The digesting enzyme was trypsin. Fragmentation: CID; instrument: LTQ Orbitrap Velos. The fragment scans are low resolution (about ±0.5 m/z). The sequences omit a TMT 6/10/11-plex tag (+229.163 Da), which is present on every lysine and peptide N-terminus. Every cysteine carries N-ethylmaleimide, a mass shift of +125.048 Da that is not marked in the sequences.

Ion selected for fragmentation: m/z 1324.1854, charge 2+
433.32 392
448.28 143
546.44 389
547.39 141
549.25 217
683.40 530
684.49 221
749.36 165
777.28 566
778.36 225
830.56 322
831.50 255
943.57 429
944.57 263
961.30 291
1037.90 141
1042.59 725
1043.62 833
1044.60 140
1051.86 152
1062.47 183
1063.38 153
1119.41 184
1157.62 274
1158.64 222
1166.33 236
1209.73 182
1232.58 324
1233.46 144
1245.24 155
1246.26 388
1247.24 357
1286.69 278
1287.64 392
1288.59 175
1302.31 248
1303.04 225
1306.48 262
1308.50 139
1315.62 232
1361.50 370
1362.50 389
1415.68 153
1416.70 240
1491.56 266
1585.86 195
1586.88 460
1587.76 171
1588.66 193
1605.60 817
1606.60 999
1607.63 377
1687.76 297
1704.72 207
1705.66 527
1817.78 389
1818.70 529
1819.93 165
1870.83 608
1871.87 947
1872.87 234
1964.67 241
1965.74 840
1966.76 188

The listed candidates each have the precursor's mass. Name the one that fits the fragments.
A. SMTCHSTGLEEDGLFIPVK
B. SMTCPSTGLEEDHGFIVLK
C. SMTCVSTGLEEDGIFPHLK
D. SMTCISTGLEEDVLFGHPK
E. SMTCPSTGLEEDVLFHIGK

E
For the b and y ions, the match counts are 6 for A, 16 for B, 6 for C, 5 for D and 25 for E.

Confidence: very high, 99%
Interpreted peaks: 1606.60: b12 iso1, 1605.60: b12, 1042.59: y7, 1870.83: y15, 777.28: b4, 683.40: y4, 1818.70: b14 iso1, 943.57: y6, 433.32: y2, 1817.78: b14, 546.44: y3, 1362.50: b10 iso1, 1361.50: b10, 1232.58: b9, 830.56: y5, 961.30: b6, 1286.69: y9, 1157.62: y8, 944.57: y6 iso1, 1166.33: y18++, 778.36: b4 iso1, 1158.64: y8 iso1, 684.49: y4 iso1, 549.25: b3, 1704.72: b13, 1585.86: y12, 1119.41: b8, 1062.47: b7, 749.36: a4, 1063.38: b7 iso1, 1415.68: y10, 1233.46: b9 iso1, 448.28: b2, 547.39: y3 iso1